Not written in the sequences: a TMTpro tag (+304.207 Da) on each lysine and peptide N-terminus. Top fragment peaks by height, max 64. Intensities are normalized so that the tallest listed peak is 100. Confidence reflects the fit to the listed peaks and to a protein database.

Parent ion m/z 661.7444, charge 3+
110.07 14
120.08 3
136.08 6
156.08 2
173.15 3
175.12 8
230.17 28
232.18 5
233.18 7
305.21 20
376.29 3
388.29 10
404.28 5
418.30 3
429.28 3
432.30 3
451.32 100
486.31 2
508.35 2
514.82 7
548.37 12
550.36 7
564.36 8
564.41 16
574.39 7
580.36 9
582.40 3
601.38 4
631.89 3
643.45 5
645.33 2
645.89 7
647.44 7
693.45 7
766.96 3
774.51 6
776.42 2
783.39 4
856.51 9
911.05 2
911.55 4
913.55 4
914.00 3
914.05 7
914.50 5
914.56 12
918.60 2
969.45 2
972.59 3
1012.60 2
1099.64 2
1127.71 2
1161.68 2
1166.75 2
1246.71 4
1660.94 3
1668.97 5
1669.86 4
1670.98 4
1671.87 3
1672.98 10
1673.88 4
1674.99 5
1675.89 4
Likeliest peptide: KFSGVYLEK (confident)
Modified residues: only the fixed ones
Formula: C75[13C]21H154N14[15N]6O23
Mass error: +4.6 ppm
Share of listed intensity explained: 42%
Cleavages seen: 8 of 8
Measured neutral mass: 1982.211 Da
Annotated peaks:
| m/z | ion |
|---|---|
| 120.08 | F immonium |
| 136.08 | Y immonium |
| 305.21 | intact tag |
| 451.32 | y1 |
| 486.31 | b3 2+ |
| 514.82 | b4 2+ |
| 564.36 | b5 2+ |
| 580.36 | y2 |
| 645.89 | b6 2+ |
| 693.45 | y3 |
| 766.96 | b8 2+ |
| 856.51 | y4 |
| 1012.60 | y6 |
| 1099.64 | y7 |
| 1127.71 | b5 |
| 1246.71 | y8 |

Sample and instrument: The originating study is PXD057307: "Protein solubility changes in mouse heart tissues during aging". The sample is from Mus musculus. Recorded for this sample: material: heart tissue; fraction: 40. Proteins were digested with trypsin. The measurements used Q Exactive HF as the mass spectrometer and HCD for fragmentation.